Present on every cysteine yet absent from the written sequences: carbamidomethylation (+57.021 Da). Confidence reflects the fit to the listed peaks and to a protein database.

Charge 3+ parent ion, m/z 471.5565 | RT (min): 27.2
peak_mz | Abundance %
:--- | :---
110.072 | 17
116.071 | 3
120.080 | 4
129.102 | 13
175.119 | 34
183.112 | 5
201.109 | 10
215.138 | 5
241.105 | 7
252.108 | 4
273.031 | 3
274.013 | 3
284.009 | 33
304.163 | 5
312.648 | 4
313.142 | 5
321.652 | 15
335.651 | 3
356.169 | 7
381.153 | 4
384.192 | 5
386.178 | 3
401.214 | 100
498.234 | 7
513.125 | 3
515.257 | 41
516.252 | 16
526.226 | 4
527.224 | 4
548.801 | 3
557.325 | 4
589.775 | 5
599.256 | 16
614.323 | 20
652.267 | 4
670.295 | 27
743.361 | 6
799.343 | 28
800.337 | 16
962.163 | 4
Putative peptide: AFHNEAQ(+0.98)VNPER
Confidence in the match: 0.99
Mods: deamidation on Q7 | Formula: C60H89N19O21 | Calculated mass: 1411.6480 Da | Precursor error: -0.3 ppm | From protein: T-complex protein 1 subunit alpha (TCP1, P17987) | Taxon: Homo sapiens | Measured neutral mass: 1411.648 Da | Stretches of unproven order: A1-H3, N4-E5
Marked peaks: 110.072 (imm H); 120.080 (imm F); 175.119 (y1); 201.109 (y3^2); 252.108 (internal-HN); 304.163 (y2); 335.651 (b6^2); 356.169 (b3); 381.153 (internal-HNE); 384.192 (y3-17); 401.214 (y3); 498.234 (y4-17); 515.257 (y4); 599.256 (b5); 614.323 (y5); 670.295 (b6); 743.361 (y6); 799.343 (b7)

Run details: Sample organism: Homo sapiens. Proteins were proteolysed with trypsin. Peptides were fragmented with HCD.